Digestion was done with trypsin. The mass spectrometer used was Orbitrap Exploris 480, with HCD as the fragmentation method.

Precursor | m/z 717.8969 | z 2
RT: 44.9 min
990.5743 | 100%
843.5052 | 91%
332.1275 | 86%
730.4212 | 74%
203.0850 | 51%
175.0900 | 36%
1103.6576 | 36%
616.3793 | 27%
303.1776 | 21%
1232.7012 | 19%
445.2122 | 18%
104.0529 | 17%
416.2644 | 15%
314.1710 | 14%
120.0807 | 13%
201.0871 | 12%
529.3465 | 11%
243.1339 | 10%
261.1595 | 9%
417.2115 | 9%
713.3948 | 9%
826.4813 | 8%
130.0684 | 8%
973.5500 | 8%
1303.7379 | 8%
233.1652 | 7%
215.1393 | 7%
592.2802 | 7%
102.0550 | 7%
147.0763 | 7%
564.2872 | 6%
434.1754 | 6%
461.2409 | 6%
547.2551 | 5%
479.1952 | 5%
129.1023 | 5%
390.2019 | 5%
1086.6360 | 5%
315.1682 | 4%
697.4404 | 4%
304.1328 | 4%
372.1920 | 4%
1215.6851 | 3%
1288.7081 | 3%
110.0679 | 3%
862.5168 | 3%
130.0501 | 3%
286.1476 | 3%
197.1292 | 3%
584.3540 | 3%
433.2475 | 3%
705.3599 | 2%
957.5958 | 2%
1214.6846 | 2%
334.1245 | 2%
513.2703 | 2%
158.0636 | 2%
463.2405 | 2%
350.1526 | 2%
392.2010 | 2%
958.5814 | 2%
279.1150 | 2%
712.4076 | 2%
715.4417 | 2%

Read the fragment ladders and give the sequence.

Precursor neutral mass is 1433.779 Da (m/z 717.8969, charge state 2+).

The y-ion series, read from the C-terminus, with a start of 19.018 (water plus a proton):
y1 147.0763: +128.0585 = Q
y2 303.1776: +156.1013 = R
y3 416.2644: +113.0868 = L/I
y4 529.3465: +113.0821 = L/I
y5 616.3793: +87.0328 = S
y6 730.4212: +114.0419 = N
y7 843.5052: +113.0840 = L/I
y8 990.5743: +147.0691 = F
y9 1103.6576: +113.0833 = L/I
y10 1232.7012: +129.0436 = E
y11 1303.7379: +71.0367 = A
Last y ion to MH+: 131.05 = M

b ions read from the N-terminal end; the starting point is a proton (1.007):
b2 203.0850: +202.0777 = perhaps A + M, or C + V, or D + S, or T + T (order unknown)
b3 332.1275: +129.0425 = E
b4 445.2122: +113.0847 = L/I
b5 592.2802: +147.0680 = F
b6 705.3599: +113.0797 = L/I
b? 1288.7081: +583.3482 = a stretch of undetermined residues
The gap from the last b ion to the whole peptide (MH+, less water) is 128.07, which corresponds to Q

The peptide assignment is MAELFLNSLLRQ, for which the calculated mass is 1433.770 Da. The mass differences alone cannot distinguish L from I.

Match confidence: confident
Annotated peaks:
- Imm-E, 102.0550
- Imm-M, 104.0529
- Imm-F, 120.0807
- y1-NH3, 130.0501
- y1, 147.0763
- a2, 175.0900
- AE internal, 201.0871
- b2, 203.0850
- EL-CO internal, 215.1393
- LF-CO internal, 233.1652
- EL internal, 243.1339
- LF internal, 261.1595
- y2-NH3, 286.1476
- y2, 303.1776
- a3, 304.1328
- AEL internal, 314.1710
- LNS internal, 315.1682
- b3, 332.1275
- ELF-H2O internal, 372.1920
- ELF internal, 390.2019
- y3, 416.2644
- b4, 445.2122
- AELF internal, 461.2409
- y4, 529.3465
- a5, 564.2872
- b5, 592.2802
- y5, 616.3793
- b6, 705.3599
- y6-H2O, 712.4076
- y6-NH3, 713.3948
- y6, 730.4212
- y7-NH3, 826.4813
- y7, 843.5052
- y8-NH3, 973.5500
- y8, 990.5743
- y9-NH3, 1086.6360
- y9, 1103.6576
- y10-H2O, 1214.6846
- y10-NH3, 1215.6851
- y10, 1232.7012
- b11, 1288.7081
- y11, 1303.7379